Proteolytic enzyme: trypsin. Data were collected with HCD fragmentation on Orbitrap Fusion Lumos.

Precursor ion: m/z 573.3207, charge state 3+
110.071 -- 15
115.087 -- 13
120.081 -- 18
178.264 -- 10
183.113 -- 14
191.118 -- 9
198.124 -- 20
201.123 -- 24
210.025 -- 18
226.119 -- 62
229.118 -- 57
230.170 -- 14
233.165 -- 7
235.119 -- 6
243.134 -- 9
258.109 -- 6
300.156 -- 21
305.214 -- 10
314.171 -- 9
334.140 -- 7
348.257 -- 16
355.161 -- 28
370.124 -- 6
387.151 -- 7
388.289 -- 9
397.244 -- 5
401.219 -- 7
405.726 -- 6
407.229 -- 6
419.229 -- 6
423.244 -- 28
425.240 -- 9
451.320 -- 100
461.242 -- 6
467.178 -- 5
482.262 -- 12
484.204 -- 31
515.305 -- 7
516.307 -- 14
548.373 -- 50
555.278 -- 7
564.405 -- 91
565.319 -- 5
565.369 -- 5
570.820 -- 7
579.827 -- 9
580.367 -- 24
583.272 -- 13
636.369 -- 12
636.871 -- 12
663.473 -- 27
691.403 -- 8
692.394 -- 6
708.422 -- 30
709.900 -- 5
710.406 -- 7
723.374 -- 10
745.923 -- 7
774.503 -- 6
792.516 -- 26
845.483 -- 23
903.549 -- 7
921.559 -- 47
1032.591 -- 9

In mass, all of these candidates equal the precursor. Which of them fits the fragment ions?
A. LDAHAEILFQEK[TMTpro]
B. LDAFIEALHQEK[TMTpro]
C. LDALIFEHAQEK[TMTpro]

B. A count of matched b and y ions gives 6 for A, 11 for B and 6 for C.

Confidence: 0.99
Assigned peaks:
110.07 → Imm-H
120.08 → Imm-F
201.12 → a2
229.12 → b2
300.16 → b3
305.21 → whole tag
314.17 → internal-IEA
334.14 → internal-DAF
423.24 → y4(2+)
451.32 → y1
461.24 → internal-AFIE
515.31 → y6(2+)
570.82 → y7-H2O(2+)
579.83 → y7(2+)
580.37 → y2
636.37 → y8(2+)
636.87 → y8(2+)+i
708.42 → y3
709.90 → y9(2+)
710.41 → y9(2+)+i
845.48 → y4